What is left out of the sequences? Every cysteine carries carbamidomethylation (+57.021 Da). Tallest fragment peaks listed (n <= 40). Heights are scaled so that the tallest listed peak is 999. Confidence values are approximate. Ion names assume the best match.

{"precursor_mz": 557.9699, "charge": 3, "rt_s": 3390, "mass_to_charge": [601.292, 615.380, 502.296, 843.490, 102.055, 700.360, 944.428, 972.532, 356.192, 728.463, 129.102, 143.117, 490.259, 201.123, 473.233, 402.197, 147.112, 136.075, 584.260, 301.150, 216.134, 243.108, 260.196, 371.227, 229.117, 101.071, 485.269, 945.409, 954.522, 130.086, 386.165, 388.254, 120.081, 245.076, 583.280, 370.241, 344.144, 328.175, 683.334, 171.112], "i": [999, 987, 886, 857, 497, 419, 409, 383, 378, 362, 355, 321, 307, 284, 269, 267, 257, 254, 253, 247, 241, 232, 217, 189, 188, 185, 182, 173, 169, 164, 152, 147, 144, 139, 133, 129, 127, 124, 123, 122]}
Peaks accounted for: y(1) = 147.112 | y(2) = 260.196 | y(3) = 388.254 | y(4) = 502.296 | y(5) = 615.380 | y(6) = 728.463 | y(7) = 843.490 | y(8) = 972.532 | b(2) = 216.134 | b(4) = 402.197 | b(5) = 473.233 | b(6) = 601.292 | b(6)++ = 301.150 | b(7) = 700.360 | b(9) = 944.428 | y(1)-H2O = 129.102 | y(1)-NH3 = 130.086 | y(3)-H2O = 370.241 | y(3)-NH3 = 371.227 | y(4)-NH3 = 485.269 | y(8)-H2O = 954.522 | b(6)-H2O = 583.280 | b(6)-NH3 = 584.260 | b(7)-NH3 = 683.334 | int VE-CO = 201.123 | int VE = 229.117 | int NQ = 243.108 | int ED = 245.076 | int VED = 344.144 | int LNQ = 356.192 | int ADAQ = 386.165 | immonium Q = 101.071 | immonium E = 102.055
Proposed peptide: SKADAQVEDLLNQLK, high, 99%
Elemental formula: C71H122N20O26
Explained intensity: 88%
Bond coverage: 12 of 14
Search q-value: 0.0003
Precursor neutral mass: 1670.888 Da
Residues whose order the peaks leave open: S1-K2, A3-D4

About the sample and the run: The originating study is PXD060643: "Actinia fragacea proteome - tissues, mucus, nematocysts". The analysed material came from Actinia fragacea. Sample conditions: extract: SDT buffer protein extract, trypsin digest. The peptides result from digestion with trypsin. Measurements were performed with Q Exactive HF as the instrument.